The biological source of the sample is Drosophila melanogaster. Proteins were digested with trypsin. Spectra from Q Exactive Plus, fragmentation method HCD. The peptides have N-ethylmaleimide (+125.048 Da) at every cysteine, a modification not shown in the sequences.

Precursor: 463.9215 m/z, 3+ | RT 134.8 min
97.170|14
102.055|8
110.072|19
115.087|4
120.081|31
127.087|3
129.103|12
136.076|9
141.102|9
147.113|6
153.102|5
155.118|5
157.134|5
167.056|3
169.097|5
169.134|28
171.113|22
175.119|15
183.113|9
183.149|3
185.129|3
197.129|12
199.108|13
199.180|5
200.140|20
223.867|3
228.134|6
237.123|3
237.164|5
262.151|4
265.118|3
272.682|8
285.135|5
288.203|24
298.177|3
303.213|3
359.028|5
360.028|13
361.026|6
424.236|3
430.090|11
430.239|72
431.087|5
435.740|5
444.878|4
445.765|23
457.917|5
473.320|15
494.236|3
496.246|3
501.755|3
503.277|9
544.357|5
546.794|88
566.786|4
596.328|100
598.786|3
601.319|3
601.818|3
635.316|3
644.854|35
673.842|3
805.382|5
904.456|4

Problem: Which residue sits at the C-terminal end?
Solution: Residue: arginine (R).

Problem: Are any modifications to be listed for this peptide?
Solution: The answer is no.

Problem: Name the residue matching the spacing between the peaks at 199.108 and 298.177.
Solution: Peak-to-peak difference 99.069; matches valine (V), residue mass 99.068.

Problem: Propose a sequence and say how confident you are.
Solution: TPVSDIFRGELR, 0.99

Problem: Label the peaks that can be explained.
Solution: immonium E at 102.055; immonium F at 120.081; int. PV-CO at 169.134; a2 at 171.113; y1 at 175.119; int. PV at 197.129; b2 at 199.108; y2 at 288.203; b3 at 298.177; y11+++ at 430.239; y7++ at 445.765; precursor-H2O+++ at 457.917; y8++ at 503.277; y9++ at 546.794; y10++ at 596.328; y11++ at 644.854